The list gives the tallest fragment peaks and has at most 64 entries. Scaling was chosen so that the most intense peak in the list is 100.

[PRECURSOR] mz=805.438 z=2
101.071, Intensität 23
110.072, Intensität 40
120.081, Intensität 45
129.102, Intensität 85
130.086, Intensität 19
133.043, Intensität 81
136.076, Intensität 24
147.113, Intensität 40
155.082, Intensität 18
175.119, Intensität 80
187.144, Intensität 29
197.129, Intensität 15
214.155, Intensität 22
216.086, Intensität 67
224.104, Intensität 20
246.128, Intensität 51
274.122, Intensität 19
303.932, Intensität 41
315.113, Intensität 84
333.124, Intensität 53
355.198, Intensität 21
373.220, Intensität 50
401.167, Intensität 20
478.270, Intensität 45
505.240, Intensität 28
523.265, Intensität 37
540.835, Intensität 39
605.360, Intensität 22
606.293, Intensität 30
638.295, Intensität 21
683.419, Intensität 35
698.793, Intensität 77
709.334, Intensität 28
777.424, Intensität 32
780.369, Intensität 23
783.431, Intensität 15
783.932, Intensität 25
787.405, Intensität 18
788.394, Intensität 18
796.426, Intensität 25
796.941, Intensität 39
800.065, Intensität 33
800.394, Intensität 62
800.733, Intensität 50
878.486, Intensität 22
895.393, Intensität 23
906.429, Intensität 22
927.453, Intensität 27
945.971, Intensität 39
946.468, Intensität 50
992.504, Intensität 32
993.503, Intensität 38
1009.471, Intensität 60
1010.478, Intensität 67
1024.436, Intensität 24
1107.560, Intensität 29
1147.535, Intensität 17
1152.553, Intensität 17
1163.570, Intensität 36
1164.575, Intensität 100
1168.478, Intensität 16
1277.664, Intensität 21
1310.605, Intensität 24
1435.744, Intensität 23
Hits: {"[Acetyl]-TQEEAGRLPQVLAR": "90%"}
Modifications: acetylation on the N-terminus | Molecular formula: C68H116N22O23 | Bonds covered: 5 of 13 | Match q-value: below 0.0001 | From protein: Methyltransferase like 27 (Mettl27, Q8BGM4) | Taxon: Mus musculus | Neutral mass: 1608.861 Da
Peak labels:
101.071	imm. Q
175.119	y1+
401.167	b3+
540.835	y10++
605.360	y11++
683.419	y6+
796.426	parent-H2O++
927.453	b8+
1152.553	b10+
1435.744	b13+

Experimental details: Organism: Mus musculus. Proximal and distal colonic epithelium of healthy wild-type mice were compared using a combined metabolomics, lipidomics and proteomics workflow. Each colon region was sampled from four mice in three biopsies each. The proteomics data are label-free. Sample conditions: genotype: wild type; health: healthy. Cleaved with trypsin. Data were collected with HCD fragmentation on Q Exactive HF-X.